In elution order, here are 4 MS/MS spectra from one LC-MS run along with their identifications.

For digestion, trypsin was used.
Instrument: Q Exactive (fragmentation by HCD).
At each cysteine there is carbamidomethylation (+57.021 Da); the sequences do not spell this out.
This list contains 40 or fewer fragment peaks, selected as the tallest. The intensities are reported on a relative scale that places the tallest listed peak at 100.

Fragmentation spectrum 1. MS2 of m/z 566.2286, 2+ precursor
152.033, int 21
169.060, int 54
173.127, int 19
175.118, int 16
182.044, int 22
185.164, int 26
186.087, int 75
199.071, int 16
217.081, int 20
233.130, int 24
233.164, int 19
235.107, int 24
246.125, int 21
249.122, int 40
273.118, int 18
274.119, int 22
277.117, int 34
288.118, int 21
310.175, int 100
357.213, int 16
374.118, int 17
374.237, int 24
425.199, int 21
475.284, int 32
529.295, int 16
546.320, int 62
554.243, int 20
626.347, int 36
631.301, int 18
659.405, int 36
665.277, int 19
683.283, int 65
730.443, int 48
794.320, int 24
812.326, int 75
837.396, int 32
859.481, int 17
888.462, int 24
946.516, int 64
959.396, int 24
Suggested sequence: GDFEEEDYK, probability 98%
Observed mass: 1130.443 Da
Order taken from the database: G1-D2, Y8-K9
Interpreted peaks: 310.175 y2 | 812.326 y6 | 683.283 y5 | 959.396 y7 | 794.320 y6-H2O | 425.199 y3 | 554.243 y4 | 665.277 y5-H2O | 374.118 int(EED)

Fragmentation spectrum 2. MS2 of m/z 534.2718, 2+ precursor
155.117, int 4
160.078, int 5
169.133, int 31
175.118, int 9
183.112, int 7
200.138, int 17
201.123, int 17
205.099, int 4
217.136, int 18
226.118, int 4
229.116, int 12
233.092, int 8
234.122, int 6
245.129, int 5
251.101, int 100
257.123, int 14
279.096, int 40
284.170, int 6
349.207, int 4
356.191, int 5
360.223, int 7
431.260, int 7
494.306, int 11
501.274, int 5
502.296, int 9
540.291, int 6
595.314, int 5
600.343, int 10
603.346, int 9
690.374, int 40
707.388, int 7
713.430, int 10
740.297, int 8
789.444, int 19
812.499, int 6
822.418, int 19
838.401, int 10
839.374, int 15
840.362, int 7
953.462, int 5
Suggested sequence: DYVSTAANVK, probability 98%
Observed mass: 1066.529 Da
Order taken from the database: D1-Y2, N8-K10
Interpreted peaks: 251.101 a2 | 690.374 y7 | 279.096 b2 | 789.444 y8 | 257.123 int(AAN) | 603.346 y6 | 502.296 y5 | 360.223 y3 | 431.260 y4 | 356.191 int(AANV)

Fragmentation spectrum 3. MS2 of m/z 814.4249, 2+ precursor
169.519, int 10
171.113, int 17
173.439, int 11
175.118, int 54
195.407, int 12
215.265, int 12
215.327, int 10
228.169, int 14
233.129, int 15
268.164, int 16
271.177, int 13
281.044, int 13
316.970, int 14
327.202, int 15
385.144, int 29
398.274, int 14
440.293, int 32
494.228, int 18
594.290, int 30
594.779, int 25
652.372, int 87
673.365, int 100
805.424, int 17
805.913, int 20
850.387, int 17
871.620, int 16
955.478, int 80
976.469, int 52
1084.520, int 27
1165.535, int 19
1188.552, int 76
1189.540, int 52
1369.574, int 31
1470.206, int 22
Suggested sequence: GILRPDSTDEQQLR, probability 90%
Observed mass: 1626.835 Da
Order taken from the database: G1-I2, L3-R4, P5-D6, S7-D9, Q11-L13
Interpreted peaks: 673.365 y5 | 652.372 b6 | 955.478 b9 | 1188.552 y10 | 175.118 y1 | 976.469 y8 | 440.293 b4 | 1084.520 b10 | 594.779 y10 2+ | 805.913 precursor-NH3 2+ | 805.424 precursor-H2O 2+ | 171.113 b2 | 271.177 y2-NH3

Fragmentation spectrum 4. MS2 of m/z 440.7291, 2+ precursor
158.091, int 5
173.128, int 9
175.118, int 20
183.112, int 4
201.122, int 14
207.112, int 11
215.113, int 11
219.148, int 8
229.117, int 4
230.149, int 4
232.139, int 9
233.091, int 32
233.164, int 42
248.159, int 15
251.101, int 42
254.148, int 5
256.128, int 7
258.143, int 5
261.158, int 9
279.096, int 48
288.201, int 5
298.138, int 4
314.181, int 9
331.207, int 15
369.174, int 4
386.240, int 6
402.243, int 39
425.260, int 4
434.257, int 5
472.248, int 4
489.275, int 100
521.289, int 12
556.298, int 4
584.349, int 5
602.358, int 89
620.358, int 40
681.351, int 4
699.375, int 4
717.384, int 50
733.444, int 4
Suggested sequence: YDLSAVGR, probability 99%
Observed mass: 879.444 Da
Order taken from the database: none
Interpreted peaks: 489.275 y5 | 602.358 y6 | 717.384 y7 | 279.096 b2 | 251.101 a2 | 402.243 y4 | 175.118 y1 | 331.207 y3 | 201.122 int(LS) | 215.113 y2-NH3 | 173.128 int(LS-CO) | 232.139 y2 | 314.181 y3-NH3 | 158.091 y1-NH3 | 584.349 y6-H2O | 258.143 int(SAV) | 699.375 y7-H2O | 472.248 y5-NH3 | 183.112 int(LS-H2O) | 229.117 int(DL)